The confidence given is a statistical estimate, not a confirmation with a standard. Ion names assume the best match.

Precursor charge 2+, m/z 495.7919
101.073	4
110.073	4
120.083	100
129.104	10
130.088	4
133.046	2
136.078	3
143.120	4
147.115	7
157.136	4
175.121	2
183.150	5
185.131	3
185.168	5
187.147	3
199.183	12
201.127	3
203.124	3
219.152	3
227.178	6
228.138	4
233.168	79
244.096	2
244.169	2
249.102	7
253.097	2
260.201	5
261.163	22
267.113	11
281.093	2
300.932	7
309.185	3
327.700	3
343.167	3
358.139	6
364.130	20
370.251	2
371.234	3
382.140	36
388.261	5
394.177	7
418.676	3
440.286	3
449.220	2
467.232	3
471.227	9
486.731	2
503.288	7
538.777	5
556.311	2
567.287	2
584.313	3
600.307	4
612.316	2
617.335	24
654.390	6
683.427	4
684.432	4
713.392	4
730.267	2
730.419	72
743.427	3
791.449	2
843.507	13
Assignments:
ion	m/z
y1	147.115
y2	260.201
y3	388.261
y4	503.288
y5	617.335
y6	730.419
y7	843.507
b2	261.163
y1-H2O	129.104
y1-NH3	130.088
y3-H2O	370.251
y3-NH3	371.234
y5-NH3	600.307
y6-NH3	713.392
a2	233.168
int LL-CO	199.183
int LL	227.178
int LN	228.138
int DQ	244.096
int LND	343.167
int NDQ	358.139
int LNDQ	471.227
immonium Q	101.073
immonium F	120.083
Best hit: FLLNDQLK
Confidence in the match: 99%
Elemental formula: C46H75N11O13
Intensity explained: 68%
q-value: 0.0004
Precursor neutral mass: 989.569 Da
Residues the ladder does not order: none

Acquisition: The sample: material: bacterial cells; medium: meat simulation medium; time: exponential growth phase. The sample was digested using trypsin. Setup: Q Exactive HF-X, HCD.